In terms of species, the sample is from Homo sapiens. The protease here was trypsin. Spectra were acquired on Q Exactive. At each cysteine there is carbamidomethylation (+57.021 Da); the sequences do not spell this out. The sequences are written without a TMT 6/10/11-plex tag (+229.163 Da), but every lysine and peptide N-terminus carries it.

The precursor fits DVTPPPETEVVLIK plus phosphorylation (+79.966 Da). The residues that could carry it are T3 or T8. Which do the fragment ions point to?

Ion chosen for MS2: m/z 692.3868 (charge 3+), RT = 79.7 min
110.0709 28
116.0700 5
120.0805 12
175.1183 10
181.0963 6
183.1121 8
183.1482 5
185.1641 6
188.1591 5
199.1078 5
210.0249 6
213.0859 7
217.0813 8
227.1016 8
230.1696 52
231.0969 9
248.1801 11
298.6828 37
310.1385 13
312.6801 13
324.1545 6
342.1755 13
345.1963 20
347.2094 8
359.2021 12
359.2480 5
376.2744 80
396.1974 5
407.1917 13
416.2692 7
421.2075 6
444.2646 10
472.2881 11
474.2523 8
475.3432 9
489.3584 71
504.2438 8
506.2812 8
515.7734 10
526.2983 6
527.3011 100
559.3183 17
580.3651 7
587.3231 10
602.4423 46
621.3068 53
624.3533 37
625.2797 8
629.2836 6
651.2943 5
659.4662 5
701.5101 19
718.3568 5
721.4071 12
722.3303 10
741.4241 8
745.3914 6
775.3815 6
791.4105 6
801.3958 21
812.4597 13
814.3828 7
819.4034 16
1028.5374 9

Ion evidence (b3 at 625.2797 and b4 at 722.3303) fits T3, not T8. The location is T3: DVT(+79.97)PPPETEVVLIK.

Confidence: 99%
Assignments: 376.2744 y1; 489.3584 y2; 602.4423 y3; 701.5101 y4; 345.1963 b1; 444.2646 b2; 625.2797 b3; 722.3303 b4; 359.2480 y1-NH3; 527.3011 b3-H3PO4; 624.3533 b4-H3PO4; 721.4071 b5-H3PO4; 416.2692 a2; 199.1078 int. PE-CO; 213.0859 int. ET-H2O; 227.1016 int. PE; 231.0969 int. ET; 324.1545 int. PPE; 421.2075 int. PPPE; 651.2943 int. PPPETE; 230.1696 intact tag